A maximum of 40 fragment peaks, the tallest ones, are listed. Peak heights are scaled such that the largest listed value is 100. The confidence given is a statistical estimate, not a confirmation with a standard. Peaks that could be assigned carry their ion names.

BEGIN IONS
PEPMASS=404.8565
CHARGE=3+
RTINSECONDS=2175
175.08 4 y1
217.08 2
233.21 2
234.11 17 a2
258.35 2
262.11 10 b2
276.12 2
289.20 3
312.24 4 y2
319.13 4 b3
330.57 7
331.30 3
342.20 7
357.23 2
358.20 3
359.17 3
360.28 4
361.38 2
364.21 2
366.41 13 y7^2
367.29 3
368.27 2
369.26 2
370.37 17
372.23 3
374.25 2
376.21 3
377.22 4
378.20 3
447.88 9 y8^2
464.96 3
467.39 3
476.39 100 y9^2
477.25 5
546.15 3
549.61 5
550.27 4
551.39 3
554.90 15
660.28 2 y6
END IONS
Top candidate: NFGYAGSGFHR 99%
Mods: none
Calculated monoisotopic mass: 1211.5472 Da
Mass error: +0.4 ppm
Matched intensity: 57%
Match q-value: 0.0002
Source protein: Peptidyl-prolyl cis-trans isomerase (CYP A, Q9U664)
Location: 55-65
Taxon: Trypanosoma cruzi
Precursor neutral mass: 1211.548 Da
Order taken from the database: N1-F2, G6-F9

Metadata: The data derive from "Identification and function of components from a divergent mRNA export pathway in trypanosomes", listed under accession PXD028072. In terms of species, the sample is from Trypanosoma cruzi Dm28c. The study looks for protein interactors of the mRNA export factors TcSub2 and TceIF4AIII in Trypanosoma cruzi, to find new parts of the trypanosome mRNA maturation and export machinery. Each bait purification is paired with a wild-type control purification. The sample: strain: Dm28c; genotype: wild type. For digestion, trypsin was used. Instrument = LTQ Orbitrap XL ETD. The fragment scans are low resolution (about ±0.5 m/z).